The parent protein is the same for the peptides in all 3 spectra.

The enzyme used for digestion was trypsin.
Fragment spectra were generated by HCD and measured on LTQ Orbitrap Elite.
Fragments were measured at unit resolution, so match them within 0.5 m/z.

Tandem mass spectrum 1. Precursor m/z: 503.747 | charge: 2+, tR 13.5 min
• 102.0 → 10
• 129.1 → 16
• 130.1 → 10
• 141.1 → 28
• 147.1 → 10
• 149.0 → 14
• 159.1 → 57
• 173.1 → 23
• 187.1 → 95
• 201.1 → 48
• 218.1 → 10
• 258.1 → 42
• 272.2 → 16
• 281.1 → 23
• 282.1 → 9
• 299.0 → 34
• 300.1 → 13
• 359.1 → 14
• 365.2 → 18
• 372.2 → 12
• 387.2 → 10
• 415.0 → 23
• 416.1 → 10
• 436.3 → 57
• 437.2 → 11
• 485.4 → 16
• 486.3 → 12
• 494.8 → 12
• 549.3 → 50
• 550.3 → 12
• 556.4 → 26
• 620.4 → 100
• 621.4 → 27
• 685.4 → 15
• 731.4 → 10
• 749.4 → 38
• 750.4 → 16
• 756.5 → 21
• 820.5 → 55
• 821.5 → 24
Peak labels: 147.1 y1 | 218.1 y2 | 365.2 y3 | 436.3 y4 | 549.3 y5 | 620.4 y6 | 749.4 y7 | 820.5 y8 | 187.1 b2 | 258.1 b3 | 387.2 b4 | 129.1 y1-H2O | 201.1 y2-NH3 | 731.4 y7-H2O | 159.1 a2 | 359.1 a4 | 494.8 precursor-H2O++ | 437.2 y4 isotope | 550.3 y5 isotope | 621.4 y6 isotope | 750.4 y7 isotope | 821.5 y8 isotope
Match: GEAEALAM[+15.9949]AK
Confidence: 0.99
Next best: none found

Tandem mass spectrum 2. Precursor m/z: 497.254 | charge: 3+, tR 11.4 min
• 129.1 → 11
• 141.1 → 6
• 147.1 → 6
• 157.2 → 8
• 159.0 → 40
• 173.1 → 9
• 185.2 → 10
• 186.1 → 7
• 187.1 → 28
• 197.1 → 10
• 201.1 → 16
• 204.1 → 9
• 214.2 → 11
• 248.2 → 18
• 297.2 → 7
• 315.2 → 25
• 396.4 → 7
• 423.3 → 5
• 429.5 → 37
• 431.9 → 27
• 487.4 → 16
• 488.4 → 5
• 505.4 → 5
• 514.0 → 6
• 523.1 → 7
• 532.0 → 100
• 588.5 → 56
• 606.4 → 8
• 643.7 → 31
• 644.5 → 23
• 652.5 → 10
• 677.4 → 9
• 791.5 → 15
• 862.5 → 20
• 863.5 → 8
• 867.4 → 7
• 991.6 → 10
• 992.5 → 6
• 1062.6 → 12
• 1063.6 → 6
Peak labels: 147.1 y1 | 248.2 y2 | 505.4 y4 | 606.4 y5 | 677.4 y6 | 791.5 y7 | 396.4 y7++ | 862.5 y8 | 431.9 y8++ | 991.6 y9 | 1062.6 y10 | 532.0 y10++ | 588.5 y11++ | 652.5 y12++ | 187.1 b2 | 315.2 b3 | 129.1 y1-H2O | 429.5 y12-H2O+++ | 297.2 b3-H2O | 867.4 b9-NH3 | 159.0 a2 | 487.4 y9-H2O++ or y4-H2O | 863.5 y8 isotope | 992.5 y9 isotope | 1063.6 y10 isotope
Match: DAQIAEANATKETK
Confidence: 0.99
Next best: none found

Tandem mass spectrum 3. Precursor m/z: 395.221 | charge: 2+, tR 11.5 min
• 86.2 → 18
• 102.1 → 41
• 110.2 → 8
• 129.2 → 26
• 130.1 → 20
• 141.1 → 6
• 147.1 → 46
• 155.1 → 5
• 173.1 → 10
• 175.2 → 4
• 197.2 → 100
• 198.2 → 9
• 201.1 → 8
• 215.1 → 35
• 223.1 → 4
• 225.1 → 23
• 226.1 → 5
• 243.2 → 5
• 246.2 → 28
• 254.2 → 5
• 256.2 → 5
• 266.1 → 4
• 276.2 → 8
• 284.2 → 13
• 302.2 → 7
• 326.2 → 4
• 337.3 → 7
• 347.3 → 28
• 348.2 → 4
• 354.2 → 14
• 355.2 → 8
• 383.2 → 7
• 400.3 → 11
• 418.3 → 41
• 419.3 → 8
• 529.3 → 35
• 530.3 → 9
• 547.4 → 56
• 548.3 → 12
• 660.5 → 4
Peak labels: 147.1 y1 | 246.2 y2 | 347.3 y3 | 418.3 y4 | 547.4 y5 | 660.5 y6 | 243.2 b2 | 129.2 y1-H2O | 400.3 y4-H2O | 225.1 b2-H2O | 354.2 b3-H2O | 102.1 a1 | 215.1 a2 | 86.2 imm(L/I) | 419.3 y4 isotope | 548.3 y5 isotope
Match: ELEATVK
Confidence: 0.99
Next best: none found

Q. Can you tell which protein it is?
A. Band 7 protein (Ccel_1382, B8I1D8, Ruminiclostridium cellulolyticum).

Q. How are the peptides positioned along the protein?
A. DAQIAEANATKETK (202-215), ELEATVK (305-311), GEAEALAMAK (369-378).

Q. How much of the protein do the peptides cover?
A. 31/475 residues (7%).